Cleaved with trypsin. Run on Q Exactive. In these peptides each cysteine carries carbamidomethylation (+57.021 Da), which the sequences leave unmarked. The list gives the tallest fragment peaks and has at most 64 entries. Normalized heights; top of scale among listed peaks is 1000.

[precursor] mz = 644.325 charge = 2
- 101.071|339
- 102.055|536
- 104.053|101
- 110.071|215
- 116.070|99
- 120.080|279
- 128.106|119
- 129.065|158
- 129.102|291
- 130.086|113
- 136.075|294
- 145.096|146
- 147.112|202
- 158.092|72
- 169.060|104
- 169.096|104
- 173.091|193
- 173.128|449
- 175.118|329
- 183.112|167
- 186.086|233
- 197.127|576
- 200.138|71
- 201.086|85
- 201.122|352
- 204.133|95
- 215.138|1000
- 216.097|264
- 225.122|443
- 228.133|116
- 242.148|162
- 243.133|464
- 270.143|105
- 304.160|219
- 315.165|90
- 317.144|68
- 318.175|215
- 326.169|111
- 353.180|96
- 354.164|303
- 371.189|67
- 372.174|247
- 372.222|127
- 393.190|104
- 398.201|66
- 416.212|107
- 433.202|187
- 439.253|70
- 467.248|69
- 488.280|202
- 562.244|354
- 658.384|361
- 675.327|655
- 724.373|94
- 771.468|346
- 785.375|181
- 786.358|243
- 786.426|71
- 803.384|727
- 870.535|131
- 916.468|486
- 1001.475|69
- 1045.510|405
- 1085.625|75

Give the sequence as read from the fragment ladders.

For the precursor at m/z 644.325 in charge state 2+, the neutral mass is 1286.635 Da.

Starting from water plus a proton (19.018), the y series reads from the C-terminus:
y1 175.118: +156.100 = R
y2 304.160: +129.042 = E
y3 433.202: +129.042 = E
y4 562.244: +129.042 = E
y5 675.327: +113.083 = L/I
y6 803.384: +128.057 = Q
y7 916.468: +113.084 = L/I
y8 1045.510: +129.042 = E
From the end of the y ladder to the whole peptide (MH+): 242.13 = perhaps E + L/I, or K + N (order unknown)

b series (read from the N-terminus; start 1.007, a proton):
b2 243.133: +242.126 = perhaps E + L/I, or K + N (order unknown)
b3 372.174: +129.041 = E

Result: <242.126>ELQLEEER, incomplete where a mass is shown. Any L could be I.

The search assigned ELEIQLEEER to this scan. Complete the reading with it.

EL accounts for the 242.126 gap (calc. 242.127).
The whole peptide comes to 1286.635 Da, against 1286.635 measured.

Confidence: 99%
Peak annotations:
- 101.071: Imm-Q
- 102.055: a1
- 158.092: y1-17
- 175.118: y1
- 215.138: a2
- 225.122: b2-18
- 242.148: internal-IQ
- 243.133: b2
- 304.160: y2
- 353.180: internal-EIQ-18
- 354.164: b3-18
- 371.189: internal-EIQ
- 372.174: b3
- 393.190: y6-18(2+)
- 433.202: y3
- 467.248: b4-18
- 562.244: y4
- 675.327: y5
- 785.375: y6-18
- 786.358: y6-17
- 803.384: y6
- 916.468: y7
- 1045.510: y8